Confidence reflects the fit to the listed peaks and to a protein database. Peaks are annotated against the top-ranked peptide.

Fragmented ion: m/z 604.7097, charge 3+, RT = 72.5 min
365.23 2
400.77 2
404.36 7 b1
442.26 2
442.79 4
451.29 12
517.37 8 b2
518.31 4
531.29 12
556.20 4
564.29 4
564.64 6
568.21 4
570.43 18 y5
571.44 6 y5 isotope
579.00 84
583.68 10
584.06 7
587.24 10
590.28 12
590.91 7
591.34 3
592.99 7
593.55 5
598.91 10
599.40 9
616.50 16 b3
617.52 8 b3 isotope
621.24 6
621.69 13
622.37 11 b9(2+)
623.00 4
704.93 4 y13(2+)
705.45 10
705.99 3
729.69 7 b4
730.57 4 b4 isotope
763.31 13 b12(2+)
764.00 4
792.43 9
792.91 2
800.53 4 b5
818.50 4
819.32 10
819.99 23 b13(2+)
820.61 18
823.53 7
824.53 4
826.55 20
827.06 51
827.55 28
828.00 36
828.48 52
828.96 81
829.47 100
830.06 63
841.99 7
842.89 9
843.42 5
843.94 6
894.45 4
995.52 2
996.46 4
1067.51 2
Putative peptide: [TMTpro]-VLVLATANRPGQLR (prob. 90%)
Mods: a TMTpro tag on the N-terminus; Monoisotopic mass: 1811.1066 Da; Explained intensity: 14%; Bond coverage: 8 of 13; From protein: Putative two-component system response regulator (KY5_2385, A0A291Q7D1); Position in protein: 79-92; Protein's organism: Streptomyces formicae; Neutral mass: 1811.107 Da

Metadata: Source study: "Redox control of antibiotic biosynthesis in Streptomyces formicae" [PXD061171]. Derived from Streptomyces formicae. Sample details: material: whole-cell biomass; medium: SFM agar; time: 5 days growth. Peptides were produced with trypsin as the protease. Instrument: Orbitrap Eclipse; fragmentation: CID. MS2 resolution: low (0.5 m/z tolerance).